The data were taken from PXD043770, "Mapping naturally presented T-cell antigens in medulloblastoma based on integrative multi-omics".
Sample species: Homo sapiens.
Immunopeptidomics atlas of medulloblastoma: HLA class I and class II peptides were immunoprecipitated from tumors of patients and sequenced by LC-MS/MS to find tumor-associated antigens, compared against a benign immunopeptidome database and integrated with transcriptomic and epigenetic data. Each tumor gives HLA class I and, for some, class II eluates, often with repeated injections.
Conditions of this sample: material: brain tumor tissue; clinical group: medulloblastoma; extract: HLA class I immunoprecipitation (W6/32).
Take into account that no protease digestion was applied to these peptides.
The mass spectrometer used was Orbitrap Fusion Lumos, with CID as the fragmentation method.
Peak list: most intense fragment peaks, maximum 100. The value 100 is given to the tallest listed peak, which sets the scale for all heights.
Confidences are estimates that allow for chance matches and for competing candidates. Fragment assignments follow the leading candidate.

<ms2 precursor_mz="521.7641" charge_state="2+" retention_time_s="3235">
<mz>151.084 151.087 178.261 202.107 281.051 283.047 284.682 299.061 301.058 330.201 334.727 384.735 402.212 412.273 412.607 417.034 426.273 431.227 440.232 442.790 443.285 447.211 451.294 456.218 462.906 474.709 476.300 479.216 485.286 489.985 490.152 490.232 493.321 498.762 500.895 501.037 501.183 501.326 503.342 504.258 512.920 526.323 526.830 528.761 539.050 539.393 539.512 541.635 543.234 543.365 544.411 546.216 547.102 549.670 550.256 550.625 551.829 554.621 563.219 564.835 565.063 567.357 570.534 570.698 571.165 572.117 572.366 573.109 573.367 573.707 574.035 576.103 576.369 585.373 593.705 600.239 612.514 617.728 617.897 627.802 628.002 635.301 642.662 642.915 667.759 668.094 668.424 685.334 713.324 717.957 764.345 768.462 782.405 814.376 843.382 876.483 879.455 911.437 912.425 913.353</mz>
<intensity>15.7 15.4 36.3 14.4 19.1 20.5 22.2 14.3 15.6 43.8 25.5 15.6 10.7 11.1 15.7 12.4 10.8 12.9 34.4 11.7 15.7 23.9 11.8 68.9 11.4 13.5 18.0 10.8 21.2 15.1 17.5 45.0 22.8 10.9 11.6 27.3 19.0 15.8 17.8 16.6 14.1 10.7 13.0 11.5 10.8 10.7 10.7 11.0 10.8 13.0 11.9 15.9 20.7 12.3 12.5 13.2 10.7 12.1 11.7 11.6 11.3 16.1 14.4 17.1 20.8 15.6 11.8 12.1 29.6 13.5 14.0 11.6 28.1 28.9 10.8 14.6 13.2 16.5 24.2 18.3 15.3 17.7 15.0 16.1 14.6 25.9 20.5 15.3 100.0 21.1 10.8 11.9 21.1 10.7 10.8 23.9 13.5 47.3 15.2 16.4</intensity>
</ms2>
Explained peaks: [(330.201, "y3"), (443.285, "y4"), (782.405, "y7"), (879.455, "y8"), (440.232, "y8++"), (600.239, "b5"), (713.324, "b6"), (456.218, "b8++"), (431.227, "y8-H2O++"), (447.211, "b8-H2O++"), (685.334, "a6")]
Potential peptides:
* YPDSHLPTL (0.99)
Molecular formula: C48H71N11O15 | Precursor error: +0.5 ppm | Share of listed intensity explained: 20% | Bond coverage: 5 of 8 | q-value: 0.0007 | Source protein: Sickle tail protein homolog (KIAA1217, Q5T5P2) | Species: Homo sapiens | Order taken from the database: D3-H5, P7-T8